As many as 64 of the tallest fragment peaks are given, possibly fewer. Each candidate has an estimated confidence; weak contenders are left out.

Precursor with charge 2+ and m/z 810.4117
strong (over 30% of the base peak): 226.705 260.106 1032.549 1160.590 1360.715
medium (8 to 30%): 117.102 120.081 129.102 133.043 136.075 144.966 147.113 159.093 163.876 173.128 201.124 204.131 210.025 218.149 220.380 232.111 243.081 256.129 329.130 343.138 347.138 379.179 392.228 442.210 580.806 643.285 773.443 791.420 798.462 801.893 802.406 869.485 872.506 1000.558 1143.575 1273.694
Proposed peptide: VC[Carbamidomethyl]SIC[Carbamidomethyl]QVEIEALAK (0.99)
Modifications: carbamidomethylation on C2 and carbamidomethylation on C5
Elemental formula: C68H118N18O23S2
Precursor error: +1.8 ppm
Protein match: Ubiquitin carboxyl-terminal hydrolase 20 (USP20, Q9Y2K6)
Taxon: Homo sapiens
Precursor neutral mass: 1618.809 Da
Peaks accounted for: 129.102 is y1-H2O, 133.043 is imm. C(cam), 147.113 is y1, 201.124 is y2-NH3, 218.149 is y2, 232.111 is a2, 260.106 is b2, 329.130 is b3-H2O, 347.138 is b3, 442.210 is b4-H2O, 580.806 is y10^2+, 773.443 is y7, 801.893 is prec-NH3^2+, 872.506 is y8, 1000.558 is y9, 1143.575 is y10-NH3, 1160.590 is y10, 1273.694 is y11, 1360.715 is y12

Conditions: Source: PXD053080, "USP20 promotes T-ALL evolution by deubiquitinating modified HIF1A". The sample was prepared from Homo sapiens. The sample: material: cell lysate immunoprecipitate; genotype: USP20-Flag overexpression; treatment: anti-Flag (USP20-Flag) pull-down. Digested with trypsin. Note that the instrument was Orbitrap Exploris 480. Charge deconvolution was applied to those fragments whose charge was readable.